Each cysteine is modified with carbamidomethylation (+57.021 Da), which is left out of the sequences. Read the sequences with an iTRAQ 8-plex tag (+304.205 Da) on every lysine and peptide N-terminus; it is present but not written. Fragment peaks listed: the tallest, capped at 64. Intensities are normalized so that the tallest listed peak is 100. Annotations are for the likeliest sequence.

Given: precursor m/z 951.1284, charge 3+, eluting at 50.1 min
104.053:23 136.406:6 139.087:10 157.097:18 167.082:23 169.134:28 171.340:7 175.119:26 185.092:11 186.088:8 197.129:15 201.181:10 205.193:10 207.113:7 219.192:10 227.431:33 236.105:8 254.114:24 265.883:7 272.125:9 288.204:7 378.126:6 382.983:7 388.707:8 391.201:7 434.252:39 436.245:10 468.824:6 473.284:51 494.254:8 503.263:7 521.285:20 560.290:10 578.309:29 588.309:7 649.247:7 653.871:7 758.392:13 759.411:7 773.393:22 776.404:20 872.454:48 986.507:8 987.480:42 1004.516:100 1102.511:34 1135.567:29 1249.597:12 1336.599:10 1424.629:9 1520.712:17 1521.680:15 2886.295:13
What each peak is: 1004.516 = b7, 473.284 = y4, 872.454 = y8, 987.480 = y9, 434.252 = b1, 1102.511 = y10, 1135.567 = b8, 578.309 = b3, 169.134 = int. PV-28, 175.119 = y1, 254.114 = int. PSS-18, 167.082 = int. PS-18, 104.053 = M immonium, 773.393 = y7, 521.285 = b2, 776.404 = b5, 157.097 = int. VG, 1520.712 = y14, 197.129 = int. PV, 758.392 = b5-18, 1249.597 = y11, 185.092 = int. PS, 560.290 = b3-18, 1336.599 = y12, 272.125 = int. PSS, 986.507 = b7-18, 186.088 = int. GQ, 494.254 = y9^2, 288.204 = y2, 588.309 = y5, 649.247 = int. PSSFN[Deamidated]D
Proposed sequence: ESGPTLDMPVPSSFN[Deamidated]DVGQDGQLR
Certainty: 0.99
PTMs: deamidation on N15
Intensity explained: 77%
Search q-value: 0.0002
Observed mass: 2850.363 Da

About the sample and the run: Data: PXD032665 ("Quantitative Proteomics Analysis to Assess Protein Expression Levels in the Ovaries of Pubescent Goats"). The origin of the sample is Capra hircus. Experimental condition: strain: Anhui white goat; material: ovary; itraq mix: prepubertal and pubertal ovaries. Protease: trypsin. Note that the instrument was Q Exactive HF.